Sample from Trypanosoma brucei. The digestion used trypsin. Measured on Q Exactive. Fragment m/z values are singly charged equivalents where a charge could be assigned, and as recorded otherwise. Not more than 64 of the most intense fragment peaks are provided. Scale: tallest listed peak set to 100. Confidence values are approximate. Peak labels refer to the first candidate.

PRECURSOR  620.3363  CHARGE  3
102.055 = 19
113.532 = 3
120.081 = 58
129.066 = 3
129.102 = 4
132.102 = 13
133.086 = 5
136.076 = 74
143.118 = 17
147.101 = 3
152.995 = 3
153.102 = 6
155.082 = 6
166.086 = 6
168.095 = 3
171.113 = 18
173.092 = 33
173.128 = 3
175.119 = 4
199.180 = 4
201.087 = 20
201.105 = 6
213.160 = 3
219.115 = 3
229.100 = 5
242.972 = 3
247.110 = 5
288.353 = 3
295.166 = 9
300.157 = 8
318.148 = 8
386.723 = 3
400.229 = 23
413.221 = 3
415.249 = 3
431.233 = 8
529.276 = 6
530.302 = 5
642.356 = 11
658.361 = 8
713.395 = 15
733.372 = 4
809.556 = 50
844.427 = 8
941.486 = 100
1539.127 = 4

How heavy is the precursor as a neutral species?
(m/z − 1.00728) × 3 = 1857.987 Da.

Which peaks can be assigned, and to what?
immonium E (102.055), immonium F (120.081), internal GP (155.082), y(1) (175.119), internal IV (213.160), a(2) (219.115), b(2)-H2O (229.100), b(2) (247.110), internal LEG (300.157), b(3) (318.148), y(4) (400.229), b(4)-H2O (413.221), b(4) (431.233), y(5) (529.276), b(5) (530.302), y(6) (642.356), b(6) (658.361), y(7) (713.395), y(8) (844.427), y(9) (941.486)

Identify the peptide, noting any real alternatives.
VM[Oxidation]AIVQFLPMALEGPAR
Assignment confidence: 99%

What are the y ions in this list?
y1, y4, y5, y6, y7, y8 and y9.

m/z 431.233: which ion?
Peak at m/z 431.233, assigned b(4): the first 4 residues (VMAI), charge 1+.

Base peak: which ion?
The ion y(9) accounts for m/z 941.486: the last 9 residues (PMALEGPAR), charge 1+.

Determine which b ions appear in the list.
b2, b3, b4, b5 and b6.